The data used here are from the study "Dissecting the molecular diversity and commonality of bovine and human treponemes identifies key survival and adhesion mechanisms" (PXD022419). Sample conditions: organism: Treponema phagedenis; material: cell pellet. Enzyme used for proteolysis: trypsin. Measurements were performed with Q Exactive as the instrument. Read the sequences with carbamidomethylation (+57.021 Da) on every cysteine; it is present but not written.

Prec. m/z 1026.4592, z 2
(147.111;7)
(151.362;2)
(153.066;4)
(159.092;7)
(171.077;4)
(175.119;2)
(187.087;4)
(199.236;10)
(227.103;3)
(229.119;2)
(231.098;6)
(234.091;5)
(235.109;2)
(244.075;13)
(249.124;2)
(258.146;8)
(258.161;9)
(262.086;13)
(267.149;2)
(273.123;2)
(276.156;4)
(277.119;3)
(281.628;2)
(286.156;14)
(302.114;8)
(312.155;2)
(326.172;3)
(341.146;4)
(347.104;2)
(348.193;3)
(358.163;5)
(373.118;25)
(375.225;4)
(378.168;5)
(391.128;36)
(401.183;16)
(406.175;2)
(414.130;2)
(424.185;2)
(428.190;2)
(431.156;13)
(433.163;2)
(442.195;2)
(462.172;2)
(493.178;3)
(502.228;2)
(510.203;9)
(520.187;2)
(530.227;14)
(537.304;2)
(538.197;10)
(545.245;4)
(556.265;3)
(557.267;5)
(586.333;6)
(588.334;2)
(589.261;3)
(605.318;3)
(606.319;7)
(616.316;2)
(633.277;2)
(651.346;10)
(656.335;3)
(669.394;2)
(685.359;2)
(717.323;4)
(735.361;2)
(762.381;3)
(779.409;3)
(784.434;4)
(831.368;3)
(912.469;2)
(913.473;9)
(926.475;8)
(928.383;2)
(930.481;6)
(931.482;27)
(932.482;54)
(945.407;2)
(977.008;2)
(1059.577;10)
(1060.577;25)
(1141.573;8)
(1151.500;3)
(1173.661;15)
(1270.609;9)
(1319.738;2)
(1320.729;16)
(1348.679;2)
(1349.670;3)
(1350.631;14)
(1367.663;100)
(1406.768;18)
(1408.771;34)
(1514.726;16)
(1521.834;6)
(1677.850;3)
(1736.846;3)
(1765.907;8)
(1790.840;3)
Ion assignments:
147.111,y(1) +K
537.304,y(4) +NYL
651.346,y(5) +N
779.409,y(6) +Q
926.475,y(7) +F
1141.573,y(9) +NT
1270.609,y(10) +E
1367.663,y(11) +P
1514.726,y(12) +F
1790.840,y(14) +EF
262.086,b(2) +CT
391.128,b(3) +E
538.197,b(4) +F
762.381,y(6)-NH3
1350.631,y(11)-NH3
244.075,b(2)-H2O
373.118,b(3)-H2O
520.187,b(4)-H2O
234.091,a(2)
510.203,a(4)
341.146,int. PEN
378.168,int. TEF
406.175,int. EFF-H2O
424.185,int. EFF
442.195,int. PENT
589.261,int. PENTF
717.323,int. PENTFQ
Proposed sequence: CTEFFPENTFQNNYLK [99%]
Elemental formula: C93H130N22O29S
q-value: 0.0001
Protein match: FAD binding domain in molybdopterin dehydrogenase (FUT82_16250, A0A0B7H284)
Residues the ladder does not order: C1-T2, N8-T9, N13-L15